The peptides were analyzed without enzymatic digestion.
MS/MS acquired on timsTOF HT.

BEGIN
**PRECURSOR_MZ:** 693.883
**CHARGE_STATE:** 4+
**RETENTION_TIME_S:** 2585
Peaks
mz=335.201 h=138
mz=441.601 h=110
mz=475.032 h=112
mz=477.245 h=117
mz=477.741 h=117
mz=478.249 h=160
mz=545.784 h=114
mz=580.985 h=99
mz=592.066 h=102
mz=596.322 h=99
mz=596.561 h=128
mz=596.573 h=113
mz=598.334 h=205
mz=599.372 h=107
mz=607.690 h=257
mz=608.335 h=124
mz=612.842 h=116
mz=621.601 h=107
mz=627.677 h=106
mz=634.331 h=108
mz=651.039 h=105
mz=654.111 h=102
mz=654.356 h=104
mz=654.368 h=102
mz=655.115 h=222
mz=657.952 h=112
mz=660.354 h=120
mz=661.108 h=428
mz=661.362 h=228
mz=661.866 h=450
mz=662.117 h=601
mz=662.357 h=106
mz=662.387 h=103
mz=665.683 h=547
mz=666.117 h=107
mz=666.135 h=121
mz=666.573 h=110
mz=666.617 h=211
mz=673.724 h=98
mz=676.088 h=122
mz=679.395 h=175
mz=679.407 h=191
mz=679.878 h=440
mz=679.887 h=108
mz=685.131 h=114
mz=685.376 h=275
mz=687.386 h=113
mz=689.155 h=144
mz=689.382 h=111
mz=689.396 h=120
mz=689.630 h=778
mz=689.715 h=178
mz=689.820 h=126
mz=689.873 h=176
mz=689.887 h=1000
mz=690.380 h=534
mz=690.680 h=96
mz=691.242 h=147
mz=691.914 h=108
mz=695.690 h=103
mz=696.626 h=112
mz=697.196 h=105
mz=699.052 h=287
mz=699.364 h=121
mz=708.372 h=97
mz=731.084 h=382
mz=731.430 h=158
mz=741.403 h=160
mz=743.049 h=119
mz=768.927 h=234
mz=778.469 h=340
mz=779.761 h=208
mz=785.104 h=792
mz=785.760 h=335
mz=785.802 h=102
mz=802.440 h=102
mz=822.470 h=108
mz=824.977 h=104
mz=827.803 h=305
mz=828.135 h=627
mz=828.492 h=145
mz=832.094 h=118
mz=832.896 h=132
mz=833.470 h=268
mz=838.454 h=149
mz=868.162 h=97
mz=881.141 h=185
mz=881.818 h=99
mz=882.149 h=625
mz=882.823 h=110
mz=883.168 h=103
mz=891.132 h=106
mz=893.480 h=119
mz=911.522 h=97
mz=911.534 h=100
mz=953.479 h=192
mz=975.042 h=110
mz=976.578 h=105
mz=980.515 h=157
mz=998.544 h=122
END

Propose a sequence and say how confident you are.
GAYKYIQELWRKKQSDVMRFLL - 0.99

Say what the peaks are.
- 477.245: b8^2
- 545.784: y9-H2O^2
- 598.334: b14^3
- 661.866: y20^4
- 662.117: y20^4 M+1
- 662.357: y5-NH3
- 665.683: b16^3
- 679.395: y5
- 689.382: parent-H2O^4
- 689.630: parent-NH3^4
- 768.927: b12^2
- 778.469: y6
- 785.104: y18^3
- 827.803: y19^3
- 828.135: y19^3 M+1
- 881.141: b21^3
- 882.149: y20^3
- 893.480: y7
- 953.479: b8
- 975.042: y15^2
- 980.515: y8